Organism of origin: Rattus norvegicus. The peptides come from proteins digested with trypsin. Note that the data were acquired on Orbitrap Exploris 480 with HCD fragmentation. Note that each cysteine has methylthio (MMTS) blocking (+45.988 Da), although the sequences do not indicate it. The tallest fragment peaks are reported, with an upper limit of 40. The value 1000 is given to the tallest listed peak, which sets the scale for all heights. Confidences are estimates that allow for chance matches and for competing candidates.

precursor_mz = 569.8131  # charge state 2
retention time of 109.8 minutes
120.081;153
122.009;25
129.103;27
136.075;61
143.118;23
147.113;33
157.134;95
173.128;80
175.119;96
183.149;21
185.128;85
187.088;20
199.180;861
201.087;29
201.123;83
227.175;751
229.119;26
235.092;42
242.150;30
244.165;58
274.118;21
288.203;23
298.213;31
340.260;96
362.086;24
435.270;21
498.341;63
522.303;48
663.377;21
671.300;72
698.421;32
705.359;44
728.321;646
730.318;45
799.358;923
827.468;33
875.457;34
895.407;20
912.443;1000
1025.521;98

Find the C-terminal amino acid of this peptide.
Residue: arginine (R).

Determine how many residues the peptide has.
Length: 10 residues.

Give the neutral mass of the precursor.
1137.612 Da, which is the difference m/z − 1.00728 multiplied by 2.

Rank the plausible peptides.
LLLAGCSFLR
Confidence: high

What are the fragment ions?
912.443  y_8
799.358  y_7
199.180  a_2
227.175  b_2
728.321  y_6
120.081  imm F
1025.521  y_9
340.260  b_3
175.119  y_1
157.134  int(LA-CO)
185.128  int(LA)
671.300  y_5
522.303  y_4
298.213  int(LLA)
242.150  int(LAG)
288.203  y_2
435.270  y_3

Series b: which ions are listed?
b2 and b3.